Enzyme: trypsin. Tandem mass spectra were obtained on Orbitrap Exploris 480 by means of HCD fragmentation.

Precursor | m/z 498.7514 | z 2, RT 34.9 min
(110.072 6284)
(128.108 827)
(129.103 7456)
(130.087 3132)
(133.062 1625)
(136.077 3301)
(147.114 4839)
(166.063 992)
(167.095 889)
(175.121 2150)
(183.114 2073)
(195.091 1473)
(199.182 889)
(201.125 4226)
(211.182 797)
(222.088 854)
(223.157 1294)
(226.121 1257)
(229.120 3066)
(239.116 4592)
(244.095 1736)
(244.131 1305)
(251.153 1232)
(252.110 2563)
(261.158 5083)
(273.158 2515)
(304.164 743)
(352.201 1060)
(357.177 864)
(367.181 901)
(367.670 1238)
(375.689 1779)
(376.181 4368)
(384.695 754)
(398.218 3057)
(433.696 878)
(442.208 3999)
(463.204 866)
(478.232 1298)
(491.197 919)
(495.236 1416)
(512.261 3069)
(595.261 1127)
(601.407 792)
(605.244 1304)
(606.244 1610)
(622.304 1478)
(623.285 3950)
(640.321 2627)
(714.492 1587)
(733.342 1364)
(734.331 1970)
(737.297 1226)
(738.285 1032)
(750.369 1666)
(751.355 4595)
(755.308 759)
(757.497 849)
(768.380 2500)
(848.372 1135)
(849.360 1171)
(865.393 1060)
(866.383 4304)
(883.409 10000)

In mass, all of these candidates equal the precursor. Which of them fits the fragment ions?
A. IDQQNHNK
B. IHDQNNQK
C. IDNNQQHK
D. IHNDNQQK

The answer is A, IDQQNHNK. For the b and y ions, the match counts are 11 for A, 4 for B, 6 for C and 4 for D.

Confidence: 0.99
Peak assignments: {"y(1)": 147.114, "y(2)": 261.158, "y(3)": 398.218, "y(4)": 512.261, "y(5)": 640.321, "y(6)": 768.380, "y(6)^2": 384.695, "y(7)": 883.409, "y(7)^2": 442.208, "b(2)": 229.120, "b(3)": 357.177, "y(1)-18": 129.103, "y(1)-17": 130.087, "y(2)-17": 244.131, "y(4)-17": 495.236, "y(6)-17": 751.355, "y(6)-17^2": 376.181, "y(7)-18": 865.393, "y(7)-17": 866.383, "y(7)-17^2": 433.696, "a(2)": 201.125, "int(DQ)": 244.095, "int(NH)": 252.110, "imm. H": 110.072}